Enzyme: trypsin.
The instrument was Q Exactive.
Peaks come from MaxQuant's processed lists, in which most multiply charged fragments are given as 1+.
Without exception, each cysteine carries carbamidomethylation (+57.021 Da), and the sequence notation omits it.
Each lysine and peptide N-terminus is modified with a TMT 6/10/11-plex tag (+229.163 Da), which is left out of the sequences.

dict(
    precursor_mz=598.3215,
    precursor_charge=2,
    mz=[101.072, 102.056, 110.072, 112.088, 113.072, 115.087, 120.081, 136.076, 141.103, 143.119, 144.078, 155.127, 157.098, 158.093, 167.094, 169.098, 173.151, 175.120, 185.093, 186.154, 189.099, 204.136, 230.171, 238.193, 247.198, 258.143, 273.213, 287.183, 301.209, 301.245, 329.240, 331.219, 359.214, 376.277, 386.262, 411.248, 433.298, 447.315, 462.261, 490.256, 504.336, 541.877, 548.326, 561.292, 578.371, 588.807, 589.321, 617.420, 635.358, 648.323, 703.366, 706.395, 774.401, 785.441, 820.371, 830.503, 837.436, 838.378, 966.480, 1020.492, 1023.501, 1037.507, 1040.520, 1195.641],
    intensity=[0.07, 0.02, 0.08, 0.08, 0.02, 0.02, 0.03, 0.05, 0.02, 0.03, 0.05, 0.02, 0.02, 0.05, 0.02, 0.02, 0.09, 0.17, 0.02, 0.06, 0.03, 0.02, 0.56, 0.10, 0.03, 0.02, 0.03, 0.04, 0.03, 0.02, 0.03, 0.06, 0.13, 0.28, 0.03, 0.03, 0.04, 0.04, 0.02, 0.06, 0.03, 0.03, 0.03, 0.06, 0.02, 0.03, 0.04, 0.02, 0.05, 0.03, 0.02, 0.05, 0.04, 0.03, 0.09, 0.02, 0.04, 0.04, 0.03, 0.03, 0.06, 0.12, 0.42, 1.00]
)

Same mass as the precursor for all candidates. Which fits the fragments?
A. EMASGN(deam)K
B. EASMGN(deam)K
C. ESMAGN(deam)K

EMASGN(deam)K, choice A.

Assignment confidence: probable
Fragment matches:
y1	376.277
y3	548.326
y4	635.358
y5	706.395
y6	837.436
b1	359.214
b2	490.256
b3	561.292
b4	648.323
b6	820.371
a1	331.219
a2	462.261
p-18(2+)	589.321
p	1195.641
E immonium	102.056
cleaved tag	230.171